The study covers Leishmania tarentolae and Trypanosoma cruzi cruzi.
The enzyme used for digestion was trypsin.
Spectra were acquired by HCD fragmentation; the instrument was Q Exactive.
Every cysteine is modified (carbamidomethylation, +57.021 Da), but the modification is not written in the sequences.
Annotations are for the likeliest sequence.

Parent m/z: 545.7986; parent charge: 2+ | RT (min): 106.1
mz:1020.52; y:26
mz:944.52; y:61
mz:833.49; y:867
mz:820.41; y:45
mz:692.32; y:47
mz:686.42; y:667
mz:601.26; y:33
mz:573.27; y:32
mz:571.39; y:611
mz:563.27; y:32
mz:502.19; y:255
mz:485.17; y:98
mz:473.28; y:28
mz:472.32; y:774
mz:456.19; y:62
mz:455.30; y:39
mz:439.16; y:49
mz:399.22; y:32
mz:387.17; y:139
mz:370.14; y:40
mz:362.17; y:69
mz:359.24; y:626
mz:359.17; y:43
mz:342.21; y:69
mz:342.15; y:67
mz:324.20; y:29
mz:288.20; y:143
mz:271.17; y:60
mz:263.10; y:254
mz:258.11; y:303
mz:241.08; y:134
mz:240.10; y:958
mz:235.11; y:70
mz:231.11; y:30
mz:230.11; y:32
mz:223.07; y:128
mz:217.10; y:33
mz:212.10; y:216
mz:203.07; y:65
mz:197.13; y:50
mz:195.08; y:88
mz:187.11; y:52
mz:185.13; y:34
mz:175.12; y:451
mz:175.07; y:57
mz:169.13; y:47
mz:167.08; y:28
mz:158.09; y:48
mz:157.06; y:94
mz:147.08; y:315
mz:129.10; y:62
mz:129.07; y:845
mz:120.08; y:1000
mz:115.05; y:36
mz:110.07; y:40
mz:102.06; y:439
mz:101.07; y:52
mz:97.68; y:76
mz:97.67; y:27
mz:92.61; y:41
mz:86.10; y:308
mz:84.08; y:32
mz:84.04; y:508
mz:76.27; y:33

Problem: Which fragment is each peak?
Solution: 175.12 [y1 +R], 288.20 [y2 +L], 359.24 [y3 +A], 472.32 [y4 +I], 571.39 [y5 +V], 686.42 [y6 +D], 833.49 [y7 +F], 258.11 [b2 +EQ], 158.09 [y1-NH3], 271.17 [y2-NH3], 342.21 [y3-NH3], 455.30 [y4-NH3], 944.52 [y8-NH3], 240.10 [b2-H2O], 241.08 [b2-NH3], 387.17 [b3-H2O], 502.19 [b4-H2O], 601.26 [b5-H2O], 102.06 [a1], 230.11 [a2], 185.13 [internal-IA], 235.11 [internal-FD-CO], 263.10 [internal-FD], 362.17 [internal-FDV], 399.22 [internal-DVIA], 84.04 [E-H2O immonium], 86.10 [L/I immonium], 101.07 [Q immonium], 120.08 [F immonium]

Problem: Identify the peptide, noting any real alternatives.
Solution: EQFDVIALR
Conf.: 0.99
Further peaks fit a co-eluting peptide: SDLTAQSLKEAWMR [z=3] - 203.07 [b2], 563.27 [y4], 692.32 [y5], 820.41 [y6], 1020.52 [y8]